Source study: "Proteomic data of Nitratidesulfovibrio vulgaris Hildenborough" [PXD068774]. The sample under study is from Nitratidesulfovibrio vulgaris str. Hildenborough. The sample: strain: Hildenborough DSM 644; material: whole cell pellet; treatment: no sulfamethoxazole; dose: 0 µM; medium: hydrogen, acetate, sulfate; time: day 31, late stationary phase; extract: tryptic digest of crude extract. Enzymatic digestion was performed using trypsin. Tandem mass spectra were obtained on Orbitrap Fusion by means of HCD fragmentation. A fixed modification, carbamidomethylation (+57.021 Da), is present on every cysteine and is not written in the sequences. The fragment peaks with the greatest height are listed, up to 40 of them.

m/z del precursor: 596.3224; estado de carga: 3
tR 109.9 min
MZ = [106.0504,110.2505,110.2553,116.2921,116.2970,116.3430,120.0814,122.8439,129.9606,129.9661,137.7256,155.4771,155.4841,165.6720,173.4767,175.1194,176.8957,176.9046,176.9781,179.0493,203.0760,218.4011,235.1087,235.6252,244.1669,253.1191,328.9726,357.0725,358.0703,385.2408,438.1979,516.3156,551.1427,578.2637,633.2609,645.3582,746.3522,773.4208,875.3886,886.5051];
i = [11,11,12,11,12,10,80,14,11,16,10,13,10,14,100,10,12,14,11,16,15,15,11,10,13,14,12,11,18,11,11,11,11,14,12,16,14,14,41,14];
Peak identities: 175.1194 (y1+) | 516.3156 (y4+) | 645.3582 (y5+) | 773.4208 (y6+) | 886.5051 (y7+)
Candidate: IQNETTTLLQEILDR - 90%
Mods: none
Calculated monoisotopic mass: 1785.9472 Da
Intensity explained: 9%
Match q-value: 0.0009
Protein match: Protein HflK (DVU_0684, Q72E94)
Species: Nitratidesulfovibrio vulgaris
Precursor neutral mass: 1785.945 Da
Order taken from the database: I1-L8, I12-D14